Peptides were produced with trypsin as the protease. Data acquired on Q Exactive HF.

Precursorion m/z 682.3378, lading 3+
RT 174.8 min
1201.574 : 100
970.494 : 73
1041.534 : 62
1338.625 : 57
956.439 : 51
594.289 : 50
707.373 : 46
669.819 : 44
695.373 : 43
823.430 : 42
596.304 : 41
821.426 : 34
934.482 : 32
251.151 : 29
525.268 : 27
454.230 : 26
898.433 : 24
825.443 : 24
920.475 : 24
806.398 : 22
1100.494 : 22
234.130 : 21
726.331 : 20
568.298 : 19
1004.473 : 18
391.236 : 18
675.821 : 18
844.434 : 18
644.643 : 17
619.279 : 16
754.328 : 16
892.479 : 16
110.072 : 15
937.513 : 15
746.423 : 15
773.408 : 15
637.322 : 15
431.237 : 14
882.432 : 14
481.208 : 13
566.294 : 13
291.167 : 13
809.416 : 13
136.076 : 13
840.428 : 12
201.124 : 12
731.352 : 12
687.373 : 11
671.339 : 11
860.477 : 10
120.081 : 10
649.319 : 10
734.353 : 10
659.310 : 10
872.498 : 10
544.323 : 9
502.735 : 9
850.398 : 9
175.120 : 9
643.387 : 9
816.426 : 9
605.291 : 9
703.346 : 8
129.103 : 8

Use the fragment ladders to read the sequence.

The 3+ precursor ion, m/z 682.3378, has neutral mass 2043.992 Da.

y ladder, starting at 19.018 for water plus a proton, read from the C-terminus:
y? 291.167: +272.149 = a gap of unknown composition
y? 454.230: +163.063 = Y
y? 525.268: +71.038 = A
y? 596.304: +71.036 = A
y? 695.373: +99.069 = V
y? 823.430: +128.057 = Q
y? 970.494: +147.064 = F
y? 1041.534: +71.040 = A
y? 1201.574: +160.040 = C(+57.02)
y? 1338.625: +137.051 = H
The gap from the last y ion to the whole peptide (MH+) is 706.37, which corresponds to a gap of unknown composition

b-ion ladder, read starting at the N-terminus, from a single proton (1.007):
b2 251.151: +250.144 = a gap, perhaps H + L/I
b4 481.208: +230.057 = possibly D + D
b5 594.289: +113.081 = L/I
b6 707.373: +113.084 = L/I
b7 844.434: +137.061 = H
b8 1004.473: +160.039 = C(+57.02)

Combined: [gap 250.144][gap 230.057]LLHC(cam)AFQVAAY[gap 272.149]. These steps give only the mass of each gap. I and L are not distinguished.

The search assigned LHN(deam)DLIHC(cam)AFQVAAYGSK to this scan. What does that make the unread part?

LH weighs 250.143, for the gap of 250.144.
N(deam)D weighs 230.054, for the gap of 230.057.
GSK weighs 272.148, for the gap of 272.149.
The peptide's calculated mass is 2043.984 Da.

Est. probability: 0.98
Explained peaks:
- 110.072: immonium H
- 120.081: immonium F
- 129.103: y1-H2O
- 136.076: immonium Y
- 251.151: b2
- 291.167: y3
- 454.230: y4
- 481.208: b4
- 502.735: b8++
- 525.268: y5
- 566.294: a5
- 594.289: b5
- 596.304: y6
- 644.643: y17+++
- 669.819: y12++
- 675.821: b11++
- 695.373: y7
- 707.373: b6
- 806.398: y8-NH3
- 823.430: y8
- 844.434: b7
- 970.494: y9
- 1004.473: b8
- 1041.534: y10
- 1201.574: y11
- 1338.625: y12